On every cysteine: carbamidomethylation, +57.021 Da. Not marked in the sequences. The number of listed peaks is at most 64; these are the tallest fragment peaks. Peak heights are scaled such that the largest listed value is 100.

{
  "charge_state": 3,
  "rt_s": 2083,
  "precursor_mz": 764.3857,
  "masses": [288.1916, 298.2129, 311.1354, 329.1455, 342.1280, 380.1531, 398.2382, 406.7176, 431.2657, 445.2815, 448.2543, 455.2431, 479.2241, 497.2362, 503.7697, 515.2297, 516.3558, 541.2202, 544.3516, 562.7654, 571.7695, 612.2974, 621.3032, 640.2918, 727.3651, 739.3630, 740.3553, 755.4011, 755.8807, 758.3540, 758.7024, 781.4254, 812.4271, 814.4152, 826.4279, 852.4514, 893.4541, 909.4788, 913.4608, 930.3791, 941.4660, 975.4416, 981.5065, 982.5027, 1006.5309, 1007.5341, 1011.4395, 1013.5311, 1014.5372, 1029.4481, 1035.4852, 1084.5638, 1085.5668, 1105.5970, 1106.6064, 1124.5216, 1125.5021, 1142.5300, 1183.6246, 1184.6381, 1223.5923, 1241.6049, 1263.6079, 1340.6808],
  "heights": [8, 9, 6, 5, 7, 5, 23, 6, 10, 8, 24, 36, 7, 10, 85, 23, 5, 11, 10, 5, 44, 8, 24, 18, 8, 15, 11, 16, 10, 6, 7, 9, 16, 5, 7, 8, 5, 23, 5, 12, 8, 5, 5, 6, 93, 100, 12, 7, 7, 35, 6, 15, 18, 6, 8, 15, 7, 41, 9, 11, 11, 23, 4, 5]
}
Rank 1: SQWKPQWPTGLEAYAVPFGK as its M+1 isotope
Probability: 10%
Alternative assignments: SQ(deam)WKPQWPTGLEAYAVPFGK, probability 10%; SQWKPQ(deam)WPTGLEAYAVPFGK, probability 5%
Peak annotations for the first candidate:
448.2543 → y4
781.4254 → y7
941.4660 → b7
852.4514 → y8
982.5027 → y9+i
913.4608 → b16-NH3²⁺
981.5065 → y9

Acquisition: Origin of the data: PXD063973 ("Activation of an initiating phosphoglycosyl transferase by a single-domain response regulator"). The analysed material came from Myxococcus xanthus DK 1622. Enzyme: trypsin. Acquisition details: instrument Orbitrap Exploris 480, fragmentation HCD.